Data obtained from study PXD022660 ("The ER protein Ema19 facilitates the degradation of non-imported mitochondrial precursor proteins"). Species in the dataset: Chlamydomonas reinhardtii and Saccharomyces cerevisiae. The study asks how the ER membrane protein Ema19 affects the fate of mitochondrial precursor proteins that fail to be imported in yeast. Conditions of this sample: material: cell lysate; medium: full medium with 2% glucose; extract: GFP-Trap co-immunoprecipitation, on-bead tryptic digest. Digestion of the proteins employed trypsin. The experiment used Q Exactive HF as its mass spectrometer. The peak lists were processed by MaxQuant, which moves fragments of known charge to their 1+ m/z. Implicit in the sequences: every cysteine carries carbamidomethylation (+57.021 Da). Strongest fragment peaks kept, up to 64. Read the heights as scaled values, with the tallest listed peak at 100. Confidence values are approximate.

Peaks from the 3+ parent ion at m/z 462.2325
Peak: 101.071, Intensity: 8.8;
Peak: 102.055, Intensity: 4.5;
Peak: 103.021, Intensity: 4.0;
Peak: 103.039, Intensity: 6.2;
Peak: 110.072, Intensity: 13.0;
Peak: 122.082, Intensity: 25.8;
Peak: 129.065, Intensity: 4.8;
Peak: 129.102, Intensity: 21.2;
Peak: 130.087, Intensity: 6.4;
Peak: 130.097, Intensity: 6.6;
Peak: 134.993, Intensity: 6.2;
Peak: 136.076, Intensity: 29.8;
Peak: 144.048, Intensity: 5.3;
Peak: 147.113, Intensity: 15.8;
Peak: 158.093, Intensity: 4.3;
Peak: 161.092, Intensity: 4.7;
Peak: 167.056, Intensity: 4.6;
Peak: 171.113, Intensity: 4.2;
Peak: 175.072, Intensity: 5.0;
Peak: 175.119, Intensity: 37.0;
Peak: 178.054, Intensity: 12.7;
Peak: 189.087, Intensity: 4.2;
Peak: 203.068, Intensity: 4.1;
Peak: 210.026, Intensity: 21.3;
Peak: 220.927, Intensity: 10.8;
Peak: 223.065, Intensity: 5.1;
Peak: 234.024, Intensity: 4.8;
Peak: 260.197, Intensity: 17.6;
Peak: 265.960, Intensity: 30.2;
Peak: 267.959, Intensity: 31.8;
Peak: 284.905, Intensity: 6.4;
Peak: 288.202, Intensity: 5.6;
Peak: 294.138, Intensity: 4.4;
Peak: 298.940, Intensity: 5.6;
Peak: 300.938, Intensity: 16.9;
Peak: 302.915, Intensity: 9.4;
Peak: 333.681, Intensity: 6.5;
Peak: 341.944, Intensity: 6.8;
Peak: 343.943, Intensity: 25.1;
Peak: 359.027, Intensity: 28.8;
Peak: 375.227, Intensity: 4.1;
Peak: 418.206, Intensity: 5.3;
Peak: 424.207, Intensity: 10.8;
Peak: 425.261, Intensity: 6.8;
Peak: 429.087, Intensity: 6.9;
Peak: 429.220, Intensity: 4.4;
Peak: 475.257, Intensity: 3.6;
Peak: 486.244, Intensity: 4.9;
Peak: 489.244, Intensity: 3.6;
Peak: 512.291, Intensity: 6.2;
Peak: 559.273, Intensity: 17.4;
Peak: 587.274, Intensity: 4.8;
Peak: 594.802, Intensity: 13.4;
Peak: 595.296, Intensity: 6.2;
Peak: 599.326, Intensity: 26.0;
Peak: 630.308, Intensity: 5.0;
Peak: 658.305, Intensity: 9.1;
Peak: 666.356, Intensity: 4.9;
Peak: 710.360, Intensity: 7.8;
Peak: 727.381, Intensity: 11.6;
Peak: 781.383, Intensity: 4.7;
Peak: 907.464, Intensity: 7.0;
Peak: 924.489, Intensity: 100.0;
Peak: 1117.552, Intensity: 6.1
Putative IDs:
- [Carbamyl]-RHSYAQSSHIR: medium, 80%
Neutral mass: 1383.676 Da
Annotated peaks: 101.071 [immonium Q], 110.072 [immonium H], 136.076 [immonium Y], 158.093 [y1-NH3], 175.119 [y1], 288.202 [y2], 294.138 [b4++], 424.207 [b3], 425.261 [y3], 512.291 [y4], 559.273 [a4], 587.274 [b4], 599.326 [y5], 630.308 [a5], 658.305 [b5], 710.360 [y6-NH3], 727.381 [y6]